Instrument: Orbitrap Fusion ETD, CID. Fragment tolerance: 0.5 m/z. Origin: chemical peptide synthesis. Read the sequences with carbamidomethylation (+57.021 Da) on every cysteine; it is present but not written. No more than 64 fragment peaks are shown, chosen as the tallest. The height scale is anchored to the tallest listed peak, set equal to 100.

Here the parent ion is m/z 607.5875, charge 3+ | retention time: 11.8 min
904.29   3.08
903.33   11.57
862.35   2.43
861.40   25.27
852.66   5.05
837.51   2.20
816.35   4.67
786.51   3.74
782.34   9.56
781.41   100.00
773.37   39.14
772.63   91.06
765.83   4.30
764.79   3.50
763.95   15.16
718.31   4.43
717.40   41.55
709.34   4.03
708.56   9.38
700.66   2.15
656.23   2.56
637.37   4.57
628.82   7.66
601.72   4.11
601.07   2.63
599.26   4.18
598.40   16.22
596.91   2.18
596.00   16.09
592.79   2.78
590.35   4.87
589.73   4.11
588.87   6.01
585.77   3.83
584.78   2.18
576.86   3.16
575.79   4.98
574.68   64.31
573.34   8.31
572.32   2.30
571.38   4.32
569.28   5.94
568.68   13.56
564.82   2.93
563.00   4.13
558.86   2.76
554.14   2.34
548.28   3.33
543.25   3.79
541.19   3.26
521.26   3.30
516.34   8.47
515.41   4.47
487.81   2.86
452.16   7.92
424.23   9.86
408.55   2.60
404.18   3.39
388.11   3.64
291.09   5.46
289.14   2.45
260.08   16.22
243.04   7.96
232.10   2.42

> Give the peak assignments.
291.09: y3
404.18: y4
541.19: y5
656.23: y6
816.35: y7
903.33: y8
452.16: y8++
487.81: y9++
516.34: y10++
573.34: y11++
637.37: y12++
717.40: y13++
781.41: y14++
861.40: y15++
260.08: b2
388.11: b3
548.28: b4
424.23: b7++
568.68: y15-H2O+++
232.10: a2
574.68: y15+++ or b10-H2O++
904.29: y8 13C

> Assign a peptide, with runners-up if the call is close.
VCQCQNGASCDHISGK
How sure: high

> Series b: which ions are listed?
b2, b3, b4 and b7.

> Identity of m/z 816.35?
m/z: 816.35 | Ion: y7 | Description: the last 7 residues (CDHISGK), charge 1+

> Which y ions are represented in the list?
y3, y4, y5, y6, y7, y8, y9, y10, y11, y12, y13, y14 and y15.